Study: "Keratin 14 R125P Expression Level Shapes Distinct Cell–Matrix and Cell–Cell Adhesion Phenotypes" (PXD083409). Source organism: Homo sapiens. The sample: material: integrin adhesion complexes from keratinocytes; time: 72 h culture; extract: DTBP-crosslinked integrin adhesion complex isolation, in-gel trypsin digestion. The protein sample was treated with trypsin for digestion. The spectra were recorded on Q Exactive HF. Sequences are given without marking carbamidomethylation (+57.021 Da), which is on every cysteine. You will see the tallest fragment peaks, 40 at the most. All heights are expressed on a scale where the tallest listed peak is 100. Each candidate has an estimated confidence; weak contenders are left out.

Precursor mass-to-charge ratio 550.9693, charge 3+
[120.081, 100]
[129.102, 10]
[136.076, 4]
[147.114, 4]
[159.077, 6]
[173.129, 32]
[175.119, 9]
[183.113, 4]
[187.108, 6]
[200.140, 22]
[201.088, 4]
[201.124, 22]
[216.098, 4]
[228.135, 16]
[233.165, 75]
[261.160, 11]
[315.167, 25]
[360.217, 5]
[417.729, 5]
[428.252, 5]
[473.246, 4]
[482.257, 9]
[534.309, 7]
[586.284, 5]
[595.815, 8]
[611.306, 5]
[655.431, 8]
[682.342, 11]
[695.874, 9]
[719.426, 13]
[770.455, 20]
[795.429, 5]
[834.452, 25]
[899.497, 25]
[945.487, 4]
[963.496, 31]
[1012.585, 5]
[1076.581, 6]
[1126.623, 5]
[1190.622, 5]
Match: FISLNIEDGKLM[Oxidation]VR
ID confidence: 0.99
Molecular formula: C73H123N19O22S
Precursor mass error: +3.0 ppm
Explained intensity: 89%
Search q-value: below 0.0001
Organism: Homo sapiens
Observed mass: 1649.886 Da
Peak annotations: 120.081 = imm. F; 173.129 = int IS-CO; 175.119 = y1; 183.113 = int IS-H2O; 200.140 = int LN-CO; 201.124 = int IS; 228.135 = int LN; 233.165 = a2; 261.160 = b2; 315.167 = int SLN; 360.217 = y6²⁺; 417.729 = y7²⁺; 428.252 = int ISLN; 473.246 = y8-H2O²⁺; 482.257 = y8²⁺; 534.309 = y4; 595.815 = y10²⁺; 655.431 = y6-CH4SO; 695.874 = y12²⁺; 719.426 = y6; 770.455 = y7-CH4SO; 834.452 = y7; 899.497 = y8-CH4SO; 945.487 = y8-H2O; 963.496 = y8; 1012.585 = y9-CH4SO; 1076.581 = y9; 1126.623 = y10-CH4SO; 1190.622 = y10